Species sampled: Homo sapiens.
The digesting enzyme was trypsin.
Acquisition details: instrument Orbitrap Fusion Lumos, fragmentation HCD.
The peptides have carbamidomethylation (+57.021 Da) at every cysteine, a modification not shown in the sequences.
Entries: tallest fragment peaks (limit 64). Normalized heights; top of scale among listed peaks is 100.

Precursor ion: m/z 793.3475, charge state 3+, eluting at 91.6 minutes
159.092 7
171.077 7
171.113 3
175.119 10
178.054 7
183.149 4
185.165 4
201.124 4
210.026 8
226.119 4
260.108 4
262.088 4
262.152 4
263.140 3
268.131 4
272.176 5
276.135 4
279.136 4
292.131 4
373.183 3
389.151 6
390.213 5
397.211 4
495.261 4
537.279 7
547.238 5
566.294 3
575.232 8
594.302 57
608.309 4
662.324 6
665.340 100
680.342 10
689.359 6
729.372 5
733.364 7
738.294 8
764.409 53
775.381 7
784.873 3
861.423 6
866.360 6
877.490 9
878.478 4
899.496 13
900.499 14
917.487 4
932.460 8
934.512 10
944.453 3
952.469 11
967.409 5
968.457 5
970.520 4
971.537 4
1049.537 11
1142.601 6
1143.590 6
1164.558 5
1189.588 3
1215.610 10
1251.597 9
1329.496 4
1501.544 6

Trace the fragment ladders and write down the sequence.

Charge 3+ and m/z 793.3475 put the neutral mass of the precursor at 2377.021 Da.

The y ladder begins at 19.018 (water plus a proton) and is read from the C-terminus:
y1 175.119: +156.101 = R
y2 262.152: +87.033 = S
y3 390.213: +128.061 = Q
y4 537.279: +147.066 = F
y5 594.302: +57.023 = G
y6 665.340: +71.038 = A
y7 764.409: +99.069 = V
y8 877.490: +113.081 = L/I
y9 934.512: +57.022 = G
y10 1049.537: +115.025 = tentatively D
y11 1164.558: +115.021 = tentatively D
y12 1251.597: +87.039 = S
How far from the last y ion to MH+? 1126.43 = a gap that this step does not resolve

Starting from a proton (1.007), the b series reads from the N-terminus:
b 260.108: +259.101 = possibly C(+57.02) + V, or M + Q (order not shown)
b 389.151: +129.043 = E
b 575.232: +186.081 = W
b 738.294: +163.062 = Y
b 866.360: +128.066 = Q
b 967.409: +101.049 = T
b 1329.496: +362.087 = a gap that this step does not resolve
b 1501.544: +172.048 = possibly D + G (order not shown)

From b 967.409, y 1251.597 and the neutral mass: 160.03 = C(+57.02)

From these steps alone: [gap 259.101]EWYQTCS[gap 115.021][gap 115.025]GLVAGFQSR. Any L could be I.

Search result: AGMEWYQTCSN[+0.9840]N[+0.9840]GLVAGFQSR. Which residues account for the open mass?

259.101: AGM, 259.099 by calculation
115.021: N[+0.9840], 115.027 by calculation
115.025: N[+0.9840], 115.027 by calculation
The peptide's calculated mass is 2377.010 Da.

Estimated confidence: 99%
Fragment annotation:
  159.092 immonium W
  171.113 internal GL
  175.119 y1
  260.108 b3
  262.088 internal TC
  262.152 y2
  276.135 internal FQ
  292.131 internal YQ
  373.183 y3-NH3
  389.151 b4
  390.213 y3
  537.279 y4
  547.238 a5
  575.232 b5
  594.302 y5
  665.340 y6
  738.294 b6
  764.409 y7
  866.360 b7
  877.490 y8
  917.487 y9-NH3
  934.512 y9
  967.409 b8
  1049.537 y10
  1164.558 y11
  1251.597 y12
  1329.496 b11
  1501.544 b13